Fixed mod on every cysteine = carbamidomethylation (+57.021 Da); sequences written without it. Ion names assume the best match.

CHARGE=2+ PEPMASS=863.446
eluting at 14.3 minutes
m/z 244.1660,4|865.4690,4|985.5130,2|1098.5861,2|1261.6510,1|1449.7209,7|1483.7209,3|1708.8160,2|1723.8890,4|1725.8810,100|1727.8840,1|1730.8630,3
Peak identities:
ion	m/z
y2	244.1660
y8	985.5130
y9	1098.5861
y10	1261.6510
y12	1449.7209
p	1725.8810
Proposed sequence: YISTYINVQERDPK
Confidence: 90%
Modifications: none
Share of listed intensity explained: 88%
Bonds covered: 5 of 13
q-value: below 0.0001
Organism: Mus musculus
Order taken from the database: Y1-I2, S3-T4, N7-D12, P13-K14

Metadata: The sample material stems from Mus musculus. Sample details: extract: BONCAT-labelled protein enrichment (DBCO beads). Proteins were subjected to digestion with trypsin. Mass spectrometer used: timsTOF Pro.